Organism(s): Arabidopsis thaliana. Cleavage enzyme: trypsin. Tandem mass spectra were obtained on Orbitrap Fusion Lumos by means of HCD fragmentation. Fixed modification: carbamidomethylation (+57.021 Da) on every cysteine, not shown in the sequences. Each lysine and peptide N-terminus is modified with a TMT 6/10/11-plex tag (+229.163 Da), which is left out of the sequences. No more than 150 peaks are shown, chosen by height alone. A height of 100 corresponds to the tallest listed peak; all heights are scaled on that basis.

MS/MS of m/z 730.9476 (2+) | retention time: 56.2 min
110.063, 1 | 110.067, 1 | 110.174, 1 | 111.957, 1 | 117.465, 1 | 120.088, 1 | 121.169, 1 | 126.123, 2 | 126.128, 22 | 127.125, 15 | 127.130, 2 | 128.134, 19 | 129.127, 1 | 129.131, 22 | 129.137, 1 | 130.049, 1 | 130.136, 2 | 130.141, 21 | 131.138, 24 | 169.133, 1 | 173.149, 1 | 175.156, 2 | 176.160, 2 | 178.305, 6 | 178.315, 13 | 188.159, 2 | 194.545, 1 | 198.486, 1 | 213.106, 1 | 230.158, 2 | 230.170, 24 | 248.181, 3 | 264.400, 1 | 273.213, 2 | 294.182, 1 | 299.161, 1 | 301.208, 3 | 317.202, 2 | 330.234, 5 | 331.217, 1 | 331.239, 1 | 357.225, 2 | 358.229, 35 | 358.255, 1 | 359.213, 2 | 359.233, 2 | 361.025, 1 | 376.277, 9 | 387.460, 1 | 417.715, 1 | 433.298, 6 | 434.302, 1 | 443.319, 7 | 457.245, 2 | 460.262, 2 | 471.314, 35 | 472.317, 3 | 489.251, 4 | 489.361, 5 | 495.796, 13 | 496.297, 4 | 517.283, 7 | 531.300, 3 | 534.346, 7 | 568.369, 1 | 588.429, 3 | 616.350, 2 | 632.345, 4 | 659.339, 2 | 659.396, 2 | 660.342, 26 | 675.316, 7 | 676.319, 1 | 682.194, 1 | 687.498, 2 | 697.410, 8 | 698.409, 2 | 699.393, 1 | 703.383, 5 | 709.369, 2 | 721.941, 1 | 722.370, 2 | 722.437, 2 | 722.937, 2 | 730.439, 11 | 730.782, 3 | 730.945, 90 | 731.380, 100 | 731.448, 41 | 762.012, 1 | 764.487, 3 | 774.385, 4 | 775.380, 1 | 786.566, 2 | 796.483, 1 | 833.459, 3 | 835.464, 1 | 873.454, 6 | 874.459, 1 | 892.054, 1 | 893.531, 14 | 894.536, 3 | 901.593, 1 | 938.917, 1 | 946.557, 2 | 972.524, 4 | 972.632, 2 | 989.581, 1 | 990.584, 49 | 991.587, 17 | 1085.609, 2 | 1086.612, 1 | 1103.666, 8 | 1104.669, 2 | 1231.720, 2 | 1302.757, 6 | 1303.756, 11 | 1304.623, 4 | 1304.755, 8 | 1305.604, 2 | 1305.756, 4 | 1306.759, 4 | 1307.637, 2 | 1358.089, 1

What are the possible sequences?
{"QLPPVYTGK": "very strong"}

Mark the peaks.
730.95 prec++
990.58 y7+
731.45 prec++ isotope
471.31 b2+
358.23 b1+
131.14 tag reporter
230.17 whole tag
126.13 tag reporter
129.13 tag reporter
130.14 tag reporter
128.13 tag reporter
991.59 y7+ isotope
127.13 tag reporter
893.53 y6+
495.80 y7++
376.28 y1+
697.41 y4+
1103.67 y8+
443.32 a2+
534.35 y3+
433.30 y2+
330.23 a1+
496.30 y7++ isotope
472.32 b2+ isotope
894.54 y6+ isotope
764.49 b5+
1104.67 y8+ isotope
722.44 prec-NH3++
457.25 int PPVY
698.41 y4+ isotope
722.94 prec-NH3++ isotope
359.23 b1+ isotope
130.14 tag reporter
126.12 tag reporter
127.13 tag reporter
129.14 tag reporter
721.94 prec-H2O++
434.30 y2+ isotope
796.48 y5+
129.13 tag reporter
568.37 b3+
294.18 int PPV
331.24 a1+ isotope

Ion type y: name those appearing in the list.
y1, y2, y3, y4, y5, y6, y7 and y8.